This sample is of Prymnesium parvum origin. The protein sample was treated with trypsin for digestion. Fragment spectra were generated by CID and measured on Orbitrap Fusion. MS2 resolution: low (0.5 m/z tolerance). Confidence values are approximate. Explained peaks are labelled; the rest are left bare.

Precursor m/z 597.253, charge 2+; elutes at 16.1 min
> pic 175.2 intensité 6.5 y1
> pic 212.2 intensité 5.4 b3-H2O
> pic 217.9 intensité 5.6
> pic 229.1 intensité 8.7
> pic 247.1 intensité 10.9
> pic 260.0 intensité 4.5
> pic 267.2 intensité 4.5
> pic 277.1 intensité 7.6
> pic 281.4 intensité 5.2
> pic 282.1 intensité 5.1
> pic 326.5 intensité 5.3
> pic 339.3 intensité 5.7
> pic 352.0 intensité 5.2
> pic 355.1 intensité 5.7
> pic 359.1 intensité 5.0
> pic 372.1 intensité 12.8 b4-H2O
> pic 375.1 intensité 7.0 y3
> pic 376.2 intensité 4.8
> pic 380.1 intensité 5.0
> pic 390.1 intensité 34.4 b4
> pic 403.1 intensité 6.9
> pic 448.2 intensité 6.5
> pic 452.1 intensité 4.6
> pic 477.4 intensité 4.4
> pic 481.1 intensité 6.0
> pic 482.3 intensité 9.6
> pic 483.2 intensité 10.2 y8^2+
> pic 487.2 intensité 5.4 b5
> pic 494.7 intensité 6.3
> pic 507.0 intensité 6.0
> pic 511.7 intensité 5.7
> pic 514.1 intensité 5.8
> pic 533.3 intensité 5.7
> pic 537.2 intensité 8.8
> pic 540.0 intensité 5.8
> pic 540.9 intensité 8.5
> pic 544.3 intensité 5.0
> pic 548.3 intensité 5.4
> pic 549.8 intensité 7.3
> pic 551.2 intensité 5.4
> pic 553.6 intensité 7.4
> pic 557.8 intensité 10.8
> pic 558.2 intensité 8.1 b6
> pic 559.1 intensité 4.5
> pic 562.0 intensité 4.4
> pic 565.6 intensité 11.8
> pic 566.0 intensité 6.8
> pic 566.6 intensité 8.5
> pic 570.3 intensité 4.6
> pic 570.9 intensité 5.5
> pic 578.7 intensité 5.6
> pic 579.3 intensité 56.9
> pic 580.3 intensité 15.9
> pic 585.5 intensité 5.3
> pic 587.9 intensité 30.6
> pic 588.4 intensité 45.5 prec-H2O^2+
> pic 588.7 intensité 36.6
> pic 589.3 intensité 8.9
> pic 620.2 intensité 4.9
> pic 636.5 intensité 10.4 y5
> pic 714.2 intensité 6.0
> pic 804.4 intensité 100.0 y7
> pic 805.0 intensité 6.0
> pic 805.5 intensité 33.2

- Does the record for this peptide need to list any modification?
  Yes, it bears carbamidomethylation on C4 and oxidation on M8.

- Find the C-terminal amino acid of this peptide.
  Arginine, i.e. R.

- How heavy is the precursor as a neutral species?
  1192.491 Da [(m/z − 1.00728) × 2].

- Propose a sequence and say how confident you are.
  GDGC(cam)PANM(ox)TVR, probability 95%